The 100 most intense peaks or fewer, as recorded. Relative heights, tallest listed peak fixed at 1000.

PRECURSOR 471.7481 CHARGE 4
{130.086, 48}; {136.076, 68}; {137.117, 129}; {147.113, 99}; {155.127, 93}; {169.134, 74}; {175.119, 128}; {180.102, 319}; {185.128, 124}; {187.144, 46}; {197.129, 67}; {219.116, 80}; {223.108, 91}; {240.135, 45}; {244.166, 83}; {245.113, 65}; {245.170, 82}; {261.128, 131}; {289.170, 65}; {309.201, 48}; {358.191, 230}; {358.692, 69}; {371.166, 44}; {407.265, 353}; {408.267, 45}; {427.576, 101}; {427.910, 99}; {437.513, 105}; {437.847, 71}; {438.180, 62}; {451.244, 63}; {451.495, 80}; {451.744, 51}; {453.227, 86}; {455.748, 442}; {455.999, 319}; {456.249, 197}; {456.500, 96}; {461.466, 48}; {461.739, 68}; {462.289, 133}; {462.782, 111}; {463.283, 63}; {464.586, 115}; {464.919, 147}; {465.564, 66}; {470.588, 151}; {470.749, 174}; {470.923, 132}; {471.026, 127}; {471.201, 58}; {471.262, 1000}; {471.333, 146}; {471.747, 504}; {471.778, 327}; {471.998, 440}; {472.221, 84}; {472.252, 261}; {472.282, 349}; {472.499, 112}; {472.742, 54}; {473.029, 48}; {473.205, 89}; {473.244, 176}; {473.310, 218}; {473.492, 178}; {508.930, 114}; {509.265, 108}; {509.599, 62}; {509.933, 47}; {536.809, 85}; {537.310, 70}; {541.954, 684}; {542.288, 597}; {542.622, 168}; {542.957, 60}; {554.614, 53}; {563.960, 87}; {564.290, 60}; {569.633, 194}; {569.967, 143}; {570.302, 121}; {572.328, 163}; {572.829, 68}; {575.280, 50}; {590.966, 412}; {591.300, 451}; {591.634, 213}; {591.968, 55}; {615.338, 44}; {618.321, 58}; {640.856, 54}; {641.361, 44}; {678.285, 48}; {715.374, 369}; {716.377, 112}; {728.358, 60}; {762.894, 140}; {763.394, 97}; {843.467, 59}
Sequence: LM[+15.9949]VDEHATKKPGEKER 0.99
Modified residues: oxidation on M2
Formula: C79H134N24O27S
Monoisotopic mass: 1882.9571 Da
Error: +3.3 ppm
Intensity explained: 50%
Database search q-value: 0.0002
Protein's organism: Drosophila melanogaster
Observed mass: 1882.963 Da
Residues the ladder does not order: D4-E5, T8-K9, G12-E15
Fragment assignments: y(1) (175.119), b(2)-64 (197.129), b(2) (261.128), y(6)^2 (358.191), y(6)^2+i (358.692), b(6)^2 (371.166), y(11)^3 (427.576), y(11)^3+i (427.910), prec-64^4 (455.748), prec-64^4+i (455.999), prec-64^4+2i (456.249), prec-64^4+3i (456.500), prec^4 (471.747), prec^4+i (471.998), prec^4+2i (472.252), prec^4+3i (472.499), y(13)^3 (508.930), y(13)^3+i (509.265), y(13)^3+2i (509.599), y(13)^3+3i (509.933), y(9)^2 (536.809), y(9)^2+i (537.310), y(14)^3 (541.954), y(14)^3+i (542.288), y(14)^3+2i (542.622), y(14)^3+3i (542.957), y(10)^2 (572.328), y(10)^2+i (572.829), y(15)^3 (590.966), y(15)^3+i (591.300), y(15)^3+2i (591.634), y(15)^3+3i (591.968), y(5) (618.321), y(11)^2 (640.856), y(11)^2+i (641.361), y(6) (715.374), y(6)+i (716.377), y(13)^2 (762.894), y(13)^2+i (763.394), y(7) (843.467)

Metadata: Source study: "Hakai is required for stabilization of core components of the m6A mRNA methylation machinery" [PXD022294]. This one is from Drosophila melanogaster. Digestion was done with trypsin. MS/MS on Q Exactive Plus, fragmentation by HCD.